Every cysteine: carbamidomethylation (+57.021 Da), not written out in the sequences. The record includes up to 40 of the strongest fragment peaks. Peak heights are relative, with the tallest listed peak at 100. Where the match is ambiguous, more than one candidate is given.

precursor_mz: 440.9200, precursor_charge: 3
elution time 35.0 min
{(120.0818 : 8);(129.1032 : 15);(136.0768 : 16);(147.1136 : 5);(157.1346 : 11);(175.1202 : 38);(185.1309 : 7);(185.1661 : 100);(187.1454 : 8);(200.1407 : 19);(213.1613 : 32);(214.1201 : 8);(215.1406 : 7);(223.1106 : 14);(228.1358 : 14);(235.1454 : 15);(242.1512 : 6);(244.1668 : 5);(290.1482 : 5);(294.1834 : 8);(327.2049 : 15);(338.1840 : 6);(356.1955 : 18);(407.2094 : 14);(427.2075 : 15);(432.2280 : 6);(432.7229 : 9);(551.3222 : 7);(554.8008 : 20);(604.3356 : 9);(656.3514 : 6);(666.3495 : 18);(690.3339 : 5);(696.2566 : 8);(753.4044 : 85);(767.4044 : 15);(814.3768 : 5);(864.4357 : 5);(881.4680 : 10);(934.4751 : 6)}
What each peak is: y1 at 175.1202; y2 at 290.1482; y3 at 427.2075; y5 at 656.3514; y6 at 753.4044; y7 at 881.4680; y9++ at 554.8008; y10++ at 604.3356; b2 at 213.1613; b3 at 327.2049; y7-NH3 at 864.4357; y7-H2O++ at 432.2280; y7-NH3++ at 432.7229; b5-NH3 at 551.3222; a2 at 185.1661; int NL-CO at 200.1407; int VN at 214.1201; int NL at 228.1358; int LQ at 242.1512; int NLQ at 356.1955
Potential peptides:
- IVNLQPTKHDR (0.99)
Formula: C57H97N19O17
Mass error: +5.4 ppm
Share of listed intensity explained: 69%
Protein's organism: Homo sapiens

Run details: Sample species: Homo sapiens. Fragmentation = HCD.